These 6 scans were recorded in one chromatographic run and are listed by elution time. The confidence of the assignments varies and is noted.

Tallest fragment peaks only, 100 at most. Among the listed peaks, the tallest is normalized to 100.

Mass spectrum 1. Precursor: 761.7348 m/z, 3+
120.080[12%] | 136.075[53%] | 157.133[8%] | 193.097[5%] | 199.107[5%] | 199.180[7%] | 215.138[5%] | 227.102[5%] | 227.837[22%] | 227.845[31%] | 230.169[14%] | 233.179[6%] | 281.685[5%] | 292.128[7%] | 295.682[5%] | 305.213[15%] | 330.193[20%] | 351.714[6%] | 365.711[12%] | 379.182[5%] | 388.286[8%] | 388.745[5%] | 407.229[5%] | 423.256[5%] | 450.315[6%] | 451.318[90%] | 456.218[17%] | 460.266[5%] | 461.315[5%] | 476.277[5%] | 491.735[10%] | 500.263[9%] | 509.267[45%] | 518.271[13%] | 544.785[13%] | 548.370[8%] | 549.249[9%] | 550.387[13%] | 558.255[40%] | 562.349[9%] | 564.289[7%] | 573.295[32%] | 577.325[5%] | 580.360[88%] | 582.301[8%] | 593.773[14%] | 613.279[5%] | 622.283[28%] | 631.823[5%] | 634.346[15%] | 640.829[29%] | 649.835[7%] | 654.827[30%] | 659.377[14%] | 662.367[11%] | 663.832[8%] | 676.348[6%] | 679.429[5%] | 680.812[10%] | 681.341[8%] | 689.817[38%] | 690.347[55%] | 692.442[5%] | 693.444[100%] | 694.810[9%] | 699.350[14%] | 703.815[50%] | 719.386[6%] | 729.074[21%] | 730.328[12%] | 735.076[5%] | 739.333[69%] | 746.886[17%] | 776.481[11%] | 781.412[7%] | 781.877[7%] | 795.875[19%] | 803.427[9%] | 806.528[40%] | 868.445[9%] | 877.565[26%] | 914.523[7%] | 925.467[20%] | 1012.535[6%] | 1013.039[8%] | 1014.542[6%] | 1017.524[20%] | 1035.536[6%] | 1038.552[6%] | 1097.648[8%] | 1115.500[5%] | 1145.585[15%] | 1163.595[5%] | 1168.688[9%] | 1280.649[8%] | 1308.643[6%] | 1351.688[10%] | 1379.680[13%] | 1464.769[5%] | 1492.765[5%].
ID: [+304.2071]-RES[+79.9663]ATADAGYAILEK[+304.2071]
Posterior probability: 99%
Other candidates: n/a
Identified fragments:
693.444	y3
451.318	y1
580.360	y2
739.333	b11(2+)
690.347	b11-98(2+)
136.075	Imm-Y
703.815	b10(2+)
509.267	b7-98(2+)
558.255	b7(2+)
806.528	y4
573.295	b9-98(2+)
654.827	b10-98(2+)
622.283	b9(2+)
877.565	y5
729.074	prec-98(3+)
1017.524	b7-98
330.193	b3-98(2+)
795.875	b12(2+)
746.886	b12-98(2+)
456.218	b5-18(2+)
1145.585	b9-98
305.213	intact tag
659.377	b3-98
593.773	b8(2+)
544.785	b8-98(2+)
1379.680	b11-98
730.328	b11-18(2+)
365.711	b4-98(2+)
491.735	b6-18(2+)
694.810	b10-18(2+)
562.349	y2-18
803.427	b13-98(2+)
1168.688	y8
549.249	b7-18(2+)
1097.648	y7
292.128	int. AGY
1308.643	b10-98
461.315	b1
1492.765	b12-98
613.279	b9-18(2+)
379.182	b3(2+)
295.682	b2(2+)
1115.500	b7

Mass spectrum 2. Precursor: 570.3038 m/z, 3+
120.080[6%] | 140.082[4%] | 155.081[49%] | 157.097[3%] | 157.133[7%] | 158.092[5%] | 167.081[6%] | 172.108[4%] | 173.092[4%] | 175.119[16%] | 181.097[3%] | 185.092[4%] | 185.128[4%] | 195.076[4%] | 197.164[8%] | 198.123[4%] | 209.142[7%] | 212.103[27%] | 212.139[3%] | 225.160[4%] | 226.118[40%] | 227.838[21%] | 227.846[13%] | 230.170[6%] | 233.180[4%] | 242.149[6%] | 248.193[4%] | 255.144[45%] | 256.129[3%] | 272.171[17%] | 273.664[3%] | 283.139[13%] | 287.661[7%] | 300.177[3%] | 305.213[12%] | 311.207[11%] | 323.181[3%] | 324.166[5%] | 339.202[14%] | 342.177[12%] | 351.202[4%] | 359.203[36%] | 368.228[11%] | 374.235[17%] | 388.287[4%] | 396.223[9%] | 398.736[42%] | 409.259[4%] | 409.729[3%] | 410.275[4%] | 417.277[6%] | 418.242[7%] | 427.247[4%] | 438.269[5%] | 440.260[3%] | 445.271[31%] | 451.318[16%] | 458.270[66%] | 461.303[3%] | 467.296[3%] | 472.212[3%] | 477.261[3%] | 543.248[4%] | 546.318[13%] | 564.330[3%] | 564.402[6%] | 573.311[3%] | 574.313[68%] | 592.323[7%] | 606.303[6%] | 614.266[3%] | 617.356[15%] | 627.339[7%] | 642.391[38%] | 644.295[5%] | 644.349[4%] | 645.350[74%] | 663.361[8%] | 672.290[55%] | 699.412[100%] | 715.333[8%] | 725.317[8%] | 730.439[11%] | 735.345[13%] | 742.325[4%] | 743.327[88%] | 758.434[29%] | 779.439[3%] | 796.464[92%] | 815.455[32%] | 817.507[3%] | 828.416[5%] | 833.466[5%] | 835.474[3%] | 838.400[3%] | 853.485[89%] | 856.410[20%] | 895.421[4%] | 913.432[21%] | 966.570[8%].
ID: [+304.2071]-S[+79.9663]AEALGPGALVSPR
Posterior probability: 99%
Other candidates: n/a
Identified fragments:
699.412	y7
796.464	y8
853.485	y9
743.327	b4
645.350	b4-98
574.313	b3-98
458.270	y4
672.290	b3
155.081	int. GP
255.144	y2-17
398.736	y8(2+)
226.118	int. PGA
642.391	y6
359.203	y3
815.455	b6-98
445.271	b2-98
758.434	b5-98
212.103	int. GPG
913.432	b6
856.410	b5
272.171	y2
175.119	y1
339.202	int. ALGP
283.139	int. GPGA
342.177	y3-17
305.213	intact tag
966.570	y10
715.333	a4
725.317	b4-18
157.133	int. AL-28
418.242	y9-18(2+)
242.149	int. ALG
167.081	int. SP-18
828.416	a5
158.092	y1-17
644.295	a3
438.269	int. PGALV
185.128	int. AL
185.092	int. SP
543.248	b2
895.421	b6-18
427.247	y9(2+)
838.400	b5-18
440.260	y4-18
472.212	b1
157.097	int. SP-28
835.474	y9-18
779.439	y8-17

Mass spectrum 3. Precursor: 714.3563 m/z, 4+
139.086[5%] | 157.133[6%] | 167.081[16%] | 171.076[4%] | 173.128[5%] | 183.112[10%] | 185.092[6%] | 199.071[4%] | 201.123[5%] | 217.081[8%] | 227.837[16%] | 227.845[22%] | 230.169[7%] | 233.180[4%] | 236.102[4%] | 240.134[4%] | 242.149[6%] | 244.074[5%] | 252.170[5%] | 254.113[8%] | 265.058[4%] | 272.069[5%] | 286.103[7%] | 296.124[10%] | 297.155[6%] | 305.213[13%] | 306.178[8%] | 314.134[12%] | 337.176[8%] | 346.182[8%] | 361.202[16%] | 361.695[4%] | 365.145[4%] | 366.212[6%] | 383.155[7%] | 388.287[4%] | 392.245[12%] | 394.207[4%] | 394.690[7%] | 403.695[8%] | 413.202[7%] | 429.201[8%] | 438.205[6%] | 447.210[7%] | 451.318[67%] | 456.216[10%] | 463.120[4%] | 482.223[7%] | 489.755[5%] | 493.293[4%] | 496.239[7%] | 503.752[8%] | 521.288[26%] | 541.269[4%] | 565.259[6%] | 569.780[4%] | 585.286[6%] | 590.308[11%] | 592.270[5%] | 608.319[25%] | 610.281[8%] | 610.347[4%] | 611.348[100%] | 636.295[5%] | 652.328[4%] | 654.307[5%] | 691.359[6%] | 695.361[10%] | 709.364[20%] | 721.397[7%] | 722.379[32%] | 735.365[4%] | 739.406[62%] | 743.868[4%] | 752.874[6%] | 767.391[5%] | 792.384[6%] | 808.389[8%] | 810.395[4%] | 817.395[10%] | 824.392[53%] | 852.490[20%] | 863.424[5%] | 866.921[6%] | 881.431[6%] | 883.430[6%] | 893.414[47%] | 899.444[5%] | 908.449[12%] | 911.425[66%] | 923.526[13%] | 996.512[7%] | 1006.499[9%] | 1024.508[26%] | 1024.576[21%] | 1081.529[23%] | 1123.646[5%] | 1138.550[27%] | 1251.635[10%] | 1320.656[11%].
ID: [+304.2071]-SESTDSLGGLS[+79.9663]PSEVTAIQC[+57.0215]K[+304.2071]
Posterior probability: 85%
Other candidates: [+304.2071]-SESTDSLGGLSPS[+79.9663]EVTAIQC[+57.0215]K[+304.2071] (15%)
The doubt is over which residue is modified.
Identified fragments (top candidate):
611.348	y2
451.318	y1
911.425	b6
739.406	y3
824.392	b5
893.414	b6-18
722.379	y3-17
1138.550	b9
521.288	b2
1024.508	b7
608.319	b3
1081.529	b8
1024.576	y6
709.364	b4
852.490	y4
167.081	int. PS-18
923.526	y5
305.213	intact tag
314.134	int. PSE
392.245	b1
590.308	b3-18
1320.656	b11-98
183.112	int. SL-18
1251.635	b10
296.124	int. PSE-18
1006.499	b7-18
306.178	y2(2+)
217.081	int. ES
721.397	y3-18
413.202	int. PSEV
996.512	a7
242.149	int. IQ
691.359	b4-18
585.286	int. PSEVTA
185.092	int. PS
883.430	a6
173.128	int. SL-28
201.123	int. SL
1123.646	y7
199.071	int. ES-18
493.293	a2
265.058	int. S[+79.9663]P
361.695	y3-17(2+)

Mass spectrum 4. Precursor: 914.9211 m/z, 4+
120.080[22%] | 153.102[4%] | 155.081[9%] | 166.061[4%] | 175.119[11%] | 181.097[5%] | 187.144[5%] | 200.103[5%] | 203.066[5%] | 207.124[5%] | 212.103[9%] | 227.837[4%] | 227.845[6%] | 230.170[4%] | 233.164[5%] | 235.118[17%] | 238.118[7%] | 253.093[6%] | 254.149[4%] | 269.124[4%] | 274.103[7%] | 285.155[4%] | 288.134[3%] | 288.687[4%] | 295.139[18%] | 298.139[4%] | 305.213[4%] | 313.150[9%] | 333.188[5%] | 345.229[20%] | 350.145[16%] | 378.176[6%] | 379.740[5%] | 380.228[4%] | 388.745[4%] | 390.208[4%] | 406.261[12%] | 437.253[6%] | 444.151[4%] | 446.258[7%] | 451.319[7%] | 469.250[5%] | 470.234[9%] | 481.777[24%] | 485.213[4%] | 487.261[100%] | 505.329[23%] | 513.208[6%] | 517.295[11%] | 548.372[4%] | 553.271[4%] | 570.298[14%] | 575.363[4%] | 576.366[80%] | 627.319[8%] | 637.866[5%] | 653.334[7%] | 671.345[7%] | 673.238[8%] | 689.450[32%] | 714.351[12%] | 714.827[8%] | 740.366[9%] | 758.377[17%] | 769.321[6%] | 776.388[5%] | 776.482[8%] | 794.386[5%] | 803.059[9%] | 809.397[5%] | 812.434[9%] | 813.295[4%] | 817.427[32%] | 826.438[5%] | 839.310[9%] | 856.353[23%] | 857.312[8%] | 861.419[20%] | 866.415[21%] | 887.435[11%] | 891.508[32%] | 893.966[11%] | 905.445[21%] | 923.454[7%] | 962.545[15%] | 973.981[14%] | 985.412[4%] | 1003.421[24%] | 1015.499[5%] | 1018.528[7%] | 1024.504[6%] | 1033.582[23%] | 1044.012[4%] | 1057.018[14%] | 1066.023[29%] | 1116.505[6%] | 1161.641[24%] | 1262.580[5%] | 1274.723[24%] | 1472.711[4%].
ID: [+304.2071]-TVAISDAAQLPHDYC[+57.0215]TT[+79.9663]PGGTLFSTT[+79.9663]PGGTR
Posterior probability: 80%
Other candidates: [+304.2071]-TVAISDAAQLPHDYC[+57.0215]T[+79.9663]TPGGTLFSTT[+79.9663]PGGTR (15%)
The doubt is over which residue is modified.
Identified fragments (top candidate):
487.261	y5
576.366	b3
689.450	b4
891.508	b6
1066.023	b17-98(2+)
1274.723	b10
1003.421	y9
1161.641	b9
856.353	y8
505.329	b2
1033.582	b8
120.080	Imm-F
905.445	y9-98
235.118	int. PH
758.377	y8-98
350.145	int. PHD
962.545	b7
973.981	b15(2+)
570.298	y6-98
406.261	b1
175.119	y1
893.966	b14(2+)
155.081	int. PG
212.103	int. PGG
470.234	y5-17
313.150	int. PGGT
812.434	b13(2+)
714.827	y14(2+)
673.238	int. PHDYC[+57.0215]
776.482	b5
671.345	y7-98
1018.528	y10-98
274.103	int. SDA
253.093	int. HD
769.321	y7
1024.504	b16(2+)
513.208	int. PHDY
1116.505	y10
207.124	int. PH-28
200.103	int. AQ
1015.499	b16-18(2+)
333.188	y3
469.250	y5-18
203.066	int. SD
1262.580	b21-17(2+)
390.208	y4
548.372	a3
305.213	intact tag
985.412	y9-18

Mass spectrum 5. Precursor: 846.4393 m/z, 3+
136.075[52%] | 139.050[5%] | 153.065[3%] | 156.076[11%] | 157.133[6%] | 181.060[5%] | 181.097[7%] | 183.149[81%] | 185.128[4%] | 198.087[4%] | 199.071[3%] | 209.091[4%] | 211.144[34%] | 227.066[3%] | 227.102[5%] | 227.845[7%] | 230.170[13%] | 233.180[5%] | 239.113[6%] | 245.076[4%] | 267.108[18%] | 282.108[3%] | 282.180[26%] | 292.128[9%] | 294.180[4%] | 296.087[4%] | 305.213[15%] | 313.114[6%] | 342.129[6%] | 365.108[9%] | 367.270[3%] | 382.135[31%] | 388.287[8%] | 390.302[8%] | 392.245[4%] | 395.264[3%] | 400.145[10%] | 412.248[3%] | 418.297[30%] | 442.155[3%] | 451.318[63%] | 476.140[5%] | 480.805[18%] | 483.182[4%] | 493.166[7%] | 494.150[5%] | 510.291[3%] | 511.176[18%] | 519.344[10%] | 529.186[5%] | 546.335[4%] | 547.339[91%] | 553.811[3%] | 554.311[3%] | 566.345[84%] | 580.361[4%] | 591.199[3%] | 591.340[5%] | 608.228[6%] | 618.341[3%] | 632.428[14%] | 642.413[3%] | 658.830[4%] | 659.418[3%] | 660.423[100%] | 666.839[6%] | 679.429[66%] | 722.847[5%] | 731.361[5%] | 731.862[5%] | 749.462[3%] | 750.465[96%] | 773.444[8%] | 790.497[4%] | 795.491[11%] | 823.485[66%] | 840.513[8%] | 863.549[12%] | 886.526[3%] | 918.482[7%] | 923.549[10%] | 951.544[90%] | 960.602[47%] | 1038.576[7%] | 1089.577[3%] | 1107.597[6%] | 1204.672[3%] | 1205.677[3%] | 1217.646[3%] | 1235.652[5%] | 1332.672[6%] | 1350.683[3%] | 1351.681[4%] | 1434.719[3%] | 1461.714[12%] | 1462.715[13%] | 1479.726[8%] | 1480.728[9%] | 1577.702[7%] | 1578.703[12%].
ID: [+304.2071]-LEIYQSS[+79.9663]QDEPIALDK[+304.2071]
Posterior probability: 95%
Other candidates: n/a
Identified fragments:
660.423	b3
750.465	y4
547.339	b2
951.544	b5
566.345	y2
183.149	int. PI-28
823.485	b4
679.429	y3
451.318	y1
136.075	Imm-Y
960.602	y6
211.144	int. PI
418.297	b1
282.180	int. PIA
480.805	y6(2+)
305.213	intact tag
632.428	a3
863.549	y5
1578.703	b10+i
795.491	a4
923.549	a5
519.344	a2
1480.728	b10-98+i
292.128	int. YQ
390.302	a1
1479.726	b10-98
1038.576	b6
1577.702	b10
342.129	int. DEP
1107.597	b7-98
157.133	int. IA-28
227.102	int. EP
1235.652	b8-98
245.076	int. DE
185.128	int. IA
209.091	int. EP-18
1351.681	b9-98+i
510.291	int. PIALD
227.066	int. DE-18
395.264	int. PIAL
1205.677	y8+i
1350.683	b9-98
642.413	b3-18
1204.672	y8

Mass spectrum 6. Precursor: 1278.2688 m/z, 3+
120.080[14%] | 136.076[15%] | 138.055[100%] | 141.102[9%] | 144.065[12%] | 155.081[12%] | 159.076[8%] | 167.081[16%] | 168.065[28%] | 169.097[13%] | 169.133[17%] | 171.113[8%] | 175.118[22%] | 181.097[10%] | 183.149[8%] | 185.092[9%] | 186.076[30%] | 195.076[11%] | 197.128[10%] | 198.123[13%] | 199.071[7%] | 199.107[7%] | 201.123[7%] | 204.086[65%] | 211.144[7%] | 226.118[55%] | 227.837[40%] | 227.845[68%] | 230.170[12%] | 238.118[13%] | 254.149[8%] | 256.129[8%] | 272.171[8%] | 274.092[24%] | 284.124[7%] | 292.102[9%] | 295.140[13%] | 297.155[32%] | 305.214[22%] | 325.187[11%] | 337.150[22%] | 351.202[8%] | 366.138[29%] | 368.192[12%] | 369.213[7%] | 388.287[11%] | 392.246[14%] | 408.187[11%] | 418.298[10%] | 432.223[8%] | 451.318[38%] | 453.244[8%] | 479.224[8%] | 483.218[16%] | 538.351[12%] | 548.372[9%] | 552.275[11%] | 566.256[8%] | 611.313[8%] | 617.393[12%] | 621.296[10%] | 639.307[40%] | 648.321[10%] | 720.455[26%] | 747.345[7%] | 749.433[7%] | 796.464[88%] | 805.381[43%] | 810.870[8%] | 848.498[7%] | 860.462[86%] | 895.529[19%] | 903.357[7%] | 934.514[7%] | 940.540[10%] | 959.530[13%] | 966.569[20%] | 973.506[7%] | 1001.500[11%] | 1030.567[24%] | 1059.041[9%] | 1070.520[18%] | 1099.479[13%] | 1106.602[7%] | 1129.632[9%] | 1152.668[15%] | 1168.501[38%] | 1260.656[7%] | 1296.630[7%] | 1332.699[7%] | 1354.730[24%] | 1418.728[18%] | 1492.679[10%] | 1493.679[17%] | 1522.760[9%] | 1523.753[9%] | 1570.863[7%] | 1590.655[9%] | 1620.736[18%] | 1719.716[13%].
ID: [+304.2071]-SC[+57.0215]SPS[+79.9663]PVS[+79.9663]PQVQPQAADTISDSVAVPASLLGM[+15.9949]R
Posterior probability: 90%
Other candidates: n/a
Identified fragments:
796.464	y8-64
860.462	y8
805.381	b5-98
639.307	b3
1168.501	b8-98
297.155	int. PQA
1354.730	y14-64
1030.567	y10
305.214	intact tag
175.118	y1
966.569	y10-64
895.529	y9-64
1418.728	y14
1620.736	b12-98
1493.679	b11-98+i
483.218	int. PQAAD
1152.668	y12-64
392.246	b1
959.530	y9
238.118	y4-17(2+)
1099.479	b7
368.192	int. PQAA
552.275	b2
1001.500	b7-98
325.187	int. PQV
621.296	b3-18
1492.679	b11-98
1590.655	b11
1129.632	y11
256.129	int. PAS
453.244	int. PQVQ
611.313	a3
369.213	int. PASL
903.357	b5

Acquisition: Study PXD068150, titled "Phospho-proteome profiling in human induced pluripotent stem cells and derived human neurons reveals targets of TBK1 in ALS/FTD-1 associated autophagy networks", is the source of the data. The sample under study is from Homo sapiens. Sample details: method: TMTpro 18-plex, Orbitrap HCD MS2. Digestion was done with trypsin. Dissociation method: HCD.